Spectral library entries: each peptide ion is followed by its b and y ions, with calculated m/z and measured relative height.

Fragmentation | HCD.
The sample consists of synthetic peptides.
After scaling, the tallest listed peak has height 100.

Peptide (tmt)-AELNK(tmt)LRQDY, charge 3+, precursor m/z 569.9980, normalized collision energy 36
507.821 = 100 <b5^2>, 564.363 = 65 <b6^2>, 430.250 = 45 <b2>, 543.334 = 29 <b3>, 639.872 = 29 <y8^2>, 704.393 = 27 <y9^2>, 182.081 = 26 <y1>, 301.207 = 18 <b1>, 657.377 = 18 <b4>, 297.108 = 14 <y2>,
581.268 = 14 <y4>, 642.414 = 14 <b7^2>, 583.330 = 10 <y7^2>

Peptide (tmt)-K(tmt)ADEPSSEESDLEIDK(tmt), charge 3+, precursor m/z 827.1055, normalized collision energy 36
387.250 = 100 <b3^2>, 817.401 = 70 <b11^2>, 376.276 = 66 <y1>, 491.303 = 44 <y2>, 604.387 = 42 <y3>, 451.771 = 34 <b4^2>, 733.429 = 33 <y4>, 651.851 = 31 <b8^2>, 716.372 = 31 <b9^2>, 773.492 = 22 <b3>,
846.513 = 17 <y5>, 543.813 = 15 <b6^2>, 587.329 = 15 <b7^2>, 1048.572 = 13 <y7>, 500.297 = 11 <b5^2>, 759.888 = 11 <b10^2>, 902.535 = 11 <b4>, 938.465 = 10 <b13^2>, 873.944 = 9 <b12^2>, 961.540 = 9 <y6>,
587.428 = 7 <b1>, 1177.615 = 5 <y8>, 294.218 = 4 <b1^2>, 329.736 = 2 <b2^2>, 658.465 = 2 <b2>, 1052.520 = 2 <b15^2>, 1086.620 = 2 <b6>, 1393.690 = 2 <y10>, 1577.774 = 2 <y12>, 789.391 = 1 <y12^2>,
995.007 = 1 <b14^2>, 1173.652 = 1 <b7>, 1302.694 = 1 <b8>, 1306.658 = 1 <y9>, 1431.737 = 1 <b9>, 1633.796 = 1 <b11>

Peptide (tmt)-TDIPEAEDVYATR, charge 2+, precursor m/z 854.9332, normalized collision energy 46
446.245 = 100 <b2>, 175.119 = 24 <y1>, 559.329 = 23 <b3>, 609.336 = 20 <y5>, 331.218 = 14 <b1>, 785.424 = 9 <b5>, 276.167 = 5 <y2>, 510.267 = 5 <y4>, 1100.531 = 5 <b8>, 347.204 = 4 <y3>,
724.362 = 3 <y6>, 856.461 = 3 <b6>, 924.442 = 3 <y8>, 1150.537 = 2 <y10>, 1263.622 = 2 <y11>, 656.382 = 1 <b4>

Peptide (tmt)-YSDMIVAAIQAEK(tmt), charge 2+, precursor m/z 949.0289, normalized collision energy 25
595.292 = 100 <b3>, 376.276 = 67 <y1>, 704.414 = 67 <y4>, 839.417 = 67 <b5>, 938.485 = 67 <b6>, 959.572 = 67 <y7>, 1058.641 = 67 <y8>, 1302.765 = 67 <y10>, 576.355 = 33 <y3>, 726.333 = 33 <b4>,
817.498 = 33 <y5>, 888.535 = 33 <y6>, 1009.523 = 33 <b7>, 1080.560 = 33 <b8>, 1193.644 = 33 <b9>

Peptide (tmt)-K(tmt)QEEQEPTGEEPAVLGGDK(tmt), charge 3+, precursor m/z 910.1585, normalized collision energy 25
872.444 = 100 <b11^2>, 985.588 = 58 <y8>, 605.346 = 51 <y4>, 615.840 = 46 <b6^2>, 718.430 = 44 <y5>, 1006.023 = 32 <b14^2>, 807.922 = 28 <b10^2>, 493.298 = 27 <y8^2>, 956.489 = 26 <b13^2>, 376.276 = 21 <y1>,
1230.673 = 21 <b6>, 749.901 = 19 <y13^2>, 1062.565 = 16 <b15^2>, 714.890 = 14 <b8^2>, 817.498 = 13 <y6>, 548.324 = 11 <y3>, 1498.795 = 10 <y13>, 743.401 = 9 <b9^2>, 1114.631 = 9 <y9>, 551.319 = 7 <b5^2>,
664.367 = 7 <b7^2>, 920.970 = 6 <b12^2>, 1177.100 = 6 <b18^2>, 1743.880 = 6 <b11>, 487.290 = 5 <b4^2>, 888.535 = 5 <y7>, 422.768 = 4 <b3^2>, 1101.630 = 4 <b5>, 1300.695 = 4 <y11>, 557.819 = 3 <y9^2>,
814.422 = 3 <y14^2>, 973.572 = 3 <b4>, 1091.076 = 3 <b16^2>, 1243.673 = 3 <y10>, 1614.838 = 3 <b10>, 491.303 = 2 <y2>, 587.428 = 2 <b1>, 844.529 = 2 <b3>, 878.452 = 2 <y15^2>, 1401.742 = 2 <y12>,
1428.773 = 2 <b8>, 294.218 = 1 <b1^2>, 358.247 = 1 <b2^2>, 359.718 = 1 <y5^2>, 1485.795 = 1 <b9>

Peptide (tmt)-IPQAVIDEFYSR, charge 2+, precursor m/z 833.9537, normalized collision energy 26
343.254 = 100 <b1>, 1324.653 = 98 <y11>, 701.325 = 23 <y5>, 662.830 = 18 <y11^2>, 966.582 = 17 <b7>, 572.283 = 7 <y4>, 1095.625 = 5 <b8>, 738.471 = 4 <b5>, 929.436 = 4 <y7>, 1099.542 = 4 <y9>,
175.119 = 3 <y1>, 568.366 = 3 <b3>, 1028.505 = 3 <y8>, 639.403 = 2 <b4>, 851.555 = 2 <b6>, 1242.693 = 2 <b9>, 1492.788 = 2 <b11>, 425.214 = 1 <y3>, 440.307 = 1 <b2>, 1227.600 = 1 <y10>

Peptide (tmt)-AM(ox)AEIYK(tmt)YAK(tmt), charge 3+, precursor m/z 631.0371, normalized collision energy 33
610.376 = 100 <y3>, 622.394 = 4 <y6^2>, 565.852 = 3 <y5^2>, 641.367 = 3 <b7^2>, 722.434 = 3 <y8^2>, 301.207 = 2 <b1>, 376.276 = 2 <y1>, 447.313 = 2 <y2>, 484.321 = 1 <y4^2>, 648.322 = 1 <b4>,
686.916 = 1 <y7^2>, 795.952 = 1 <y9^2>

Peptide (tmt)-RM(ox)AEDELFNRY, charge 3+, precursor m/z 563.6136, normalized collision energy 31
841.420 = 100 <y6>, 599.294 = 71 <y4>, 712.378 = 54 <y5>, 424.710 = 42 <b5^2>, 489.232 = 25 <b6^2>, 545.774 = 25 <b7^2>, 956.447 = 25 <y7>, 452.225 = 21 <y3>, 182.081 = 17 <y1>, 1156.527 = 17 <y9>,
619.308 = 12 <b8^2>, 367.197 = 8 <b4^2>, 676.329 = 8 <b9^2>, 193.639 = 4 <b1^2>, 267.157 = 4 <b2^2>, 338.182 = 4 <y2>, 1085.490 = 4 <y8>

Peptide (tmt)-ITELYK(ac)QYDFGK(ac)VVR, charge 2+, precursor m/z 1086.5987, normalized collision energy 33
747.451 = 100 <y6>, 343.254 = 84 <b1>, 573.345 = 70 <b3>, 686.429 = 52 <b4>, 175.119 = 43 <y1>, 444.302 = 29 <b2>, 849.492 = 28 <b5>, 1019.597 = 20 <b6>, 1153.600 = 15 <y9>, 1425.746 = 15 <b9>,
1323.706 = 14 <y10>, 1025.542 = 13 <y8>, 1147.656 = 12 <b7>, 862.478 = 11 <y7>, 1486.769 = 11 <y11>, 373.256 = 10 <y3>, 600.383 = 10 <y5>, 274.187 = 9 <y2>, 1599.853 = 5 <y12>, 1310.719 = 4 <b8>,
1829.943 = 4 <y14>, 543.361 = 3 <y4>, 1572.815 = 2 <b10>, 1728.896 = 2 <y13>, 655.863 = 1 <b8^2>, 1629.836 = 1 <b11>

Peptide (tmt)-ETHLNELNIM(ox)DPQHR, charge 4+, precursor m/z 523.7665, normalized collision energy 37
537.289 = 100 <y4>, 477.248 = 91 <b6^2>, 590.812 = 56 <b8^2>, 533.790 = 36 <b7^2>, 412.727 = 35 <b5^2>, 597.319 = 31 <b3>, 269.148 = 25 <y4^2>, 299.163 = 20 <b3^2>, 175.119 = 19 <y1>, 460.260 = 16 <b2>,
312.178 = 15 <y2>, 652.316 = 15 <y5>, 440.236 = 13 <y3>, 710.403 = 11 <b4>, 647.354 = 8 <b9^2>, 799.352 = 8 <y6>, 355.705 = 7 <b4^2>, 359.213 = 6 <b1>, 824.446 = 4 <b5>, 953.489 = 4 <b6>,
326.662 = 2 <y5^2>, 400.179 = 2 <y6^2>, 456.721 = 2 <y7^2>, 912.436 = 2 <y7>, 1026.479 = 2 <y8>, 1066.573 = 2 <b7>, 156.593 = 1 <y2^2>, 513.743 = 1 <y8^2>, 1180.616 = 1 <b8>

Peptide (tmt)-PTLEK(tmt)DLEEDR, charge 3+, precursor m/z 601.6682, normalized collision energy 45
175.119 = 100 <y1>, 661.315 = 52 <y5>, 290.146 = 41 <y2>, 571.845 = 34 <b6^2>, 428.271 = 20 <b2>, 419.188 = 17 <y3>, 670.397 = 14 <b4>, 541.355 = 10 <b3>, 776.342 = 8 <y6>, 548.231 = 7 <y4>,
514.331 = 4 <b5^2>, 628.387 = 4 <b7^2>, 814.943 = 4 <b10^2>, 567.304 = 3 <y7^2>, 692.908 = 3 <b8^2>, 1476.774 = 3 <y10>, 757.429 = 2 <b9^2>, 1133.600 = 2 <y7>, 1375.727 = 2 <y9>, 327.223 = 1 <b1>,
1262.643 = 1 <y8>